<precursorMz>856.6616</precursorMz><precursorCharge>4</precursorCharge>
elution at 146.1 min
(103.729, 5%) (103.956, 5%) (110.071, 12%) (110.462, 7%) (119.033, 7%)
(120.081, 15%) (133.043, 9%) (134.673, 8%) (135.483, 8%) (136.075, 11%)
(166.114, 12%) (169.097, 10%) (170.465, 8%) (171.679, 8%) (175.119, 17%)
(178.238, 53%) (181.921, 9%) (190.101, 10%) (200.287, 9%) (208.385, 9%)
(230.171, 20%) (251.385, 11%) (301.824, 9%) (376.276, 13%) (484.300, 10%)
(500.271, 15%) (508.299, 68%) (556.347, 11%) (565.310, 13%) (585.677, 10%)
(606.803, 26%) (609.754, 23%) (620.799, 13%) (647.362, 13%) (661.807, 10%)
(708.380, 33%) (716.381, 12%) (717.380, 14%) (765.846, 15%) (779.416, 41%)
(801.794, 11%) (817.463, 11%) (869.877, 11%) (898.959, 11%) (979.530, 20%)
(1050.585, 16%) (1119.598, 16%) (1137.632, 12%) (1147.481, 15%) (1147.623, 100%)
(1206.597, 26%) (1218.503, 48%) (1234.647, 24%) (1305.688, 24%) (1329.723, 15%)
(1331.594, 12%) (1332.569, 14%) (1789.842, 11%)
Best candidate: LDNLHSC(+57.02)FC(+57.02)ALQALIDSC(+57.02)ASPASLAAEPHVR (confidence 90%)
Elemental formula: C145H231N43O47S3
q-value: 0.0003
Organism: Felis catus
Measured neutral mass: 3422.617 Da
Order not shown by the fragments: L1-C9, Q12-A13, L14-C18, S23-L24, A26-E27, P28-V30
Explained peaks: imm H = 110.07 | imm F = 120.08 | imm C(cam) = 133.04 | int. PA = 169.10 | y1+ = 175.12 | y4+ = 508.30 | y11-H2O++ = 565.31 | b10++ = 609.75 | y6+ = 708.38 | b13++ = 765.85 | y7+ = 779.42 | y9+ = 979.53 | y10+ = 1050.59 | b9+ = 1147.48 | y11+ = 1147.62 | b10+ = 1218.50 | y12+ = 1234.65 | y13+ = 1305.69 | b11+ = 1331.59

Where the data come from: The sample material stems from Felis catus. Recorded for this sample: material: kidney medulla. Peptides were produced with trypsin as the protease. Measurements were performed with Orbitrap Fusion Lumos as the instrument.